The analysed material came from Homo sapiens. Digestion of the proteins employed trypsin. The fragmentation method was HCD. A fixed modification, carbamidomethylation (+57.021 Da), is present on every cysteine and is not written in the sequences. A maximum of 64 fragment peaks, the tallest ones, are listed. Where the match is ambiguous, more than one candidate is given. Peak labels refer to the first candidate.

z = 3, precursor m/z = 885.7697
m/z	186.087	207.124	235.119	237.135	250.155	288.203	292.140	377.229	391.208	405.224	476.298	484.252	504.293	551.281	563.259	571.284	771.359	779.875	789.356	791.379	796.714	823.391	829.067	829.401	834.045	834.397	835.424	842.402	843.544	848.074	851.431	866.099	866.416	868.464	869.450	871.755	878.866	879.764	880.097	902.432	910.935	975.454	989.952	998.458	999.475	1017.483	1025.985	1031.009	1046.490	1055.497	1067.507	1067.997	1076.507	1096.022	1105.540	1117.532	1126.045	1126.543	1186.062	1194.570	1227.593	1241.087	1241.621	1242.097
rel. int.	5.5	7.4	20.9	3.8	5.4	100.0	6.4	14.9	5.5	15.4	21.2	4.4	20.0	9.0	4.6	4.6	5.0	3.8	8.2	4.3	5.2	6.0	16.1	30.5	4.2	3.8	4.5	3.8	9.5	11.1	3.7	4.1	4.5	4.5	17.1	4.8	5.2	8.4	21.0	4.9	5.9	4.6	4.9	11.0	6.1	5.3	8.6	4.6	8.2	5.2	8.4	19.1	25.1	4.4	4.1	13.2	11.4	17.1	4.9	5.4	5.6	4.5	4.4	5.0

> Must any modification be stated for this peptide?
No modifications to list.

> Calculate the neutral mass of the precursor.
Multiplying (m/z − 1.00728) by 3 gives a neutral mass of 2654.287 Da.

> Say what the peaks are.
563.259 → y4
789.356 → y6
551.281 → y8^2
779.875 → y13^2
829.401 → y14^2
910.935 → y15^2
975.454 → y16^2
1025.985 → y17^2
1076.507 → y18^2
1126.045 → y19^2
1194.570 → y20^2
796.714 → y20^3
829.067 → y21^3
848.074 → y22^3
405.224 → b4
504.293 → b5
835.424 → b8
1241.087 → b22^2
902.432 → y15-NH3^2
1017.483 → y17-NH3^2
1067.507 → y18-H2O^2
1067.997 → y18-NH3^2
1117.532 → y19-NH3^2
1186.062 → y20-NH3^2
250.155 → b3-H2O
377.229 → a4
476.298 → a5
879.764 → p-H2O^3
880.097 → p-NH3^3
207.124 → int. PH-CO
235.119 → int. PH
237.135 → int. HV
292.140 → int. GPH
391.208 → int. GPHV
1126.543 → y19^2 M+1

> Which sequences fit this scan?
LGPHVTTEYVGPSSERRPEVCER (confident)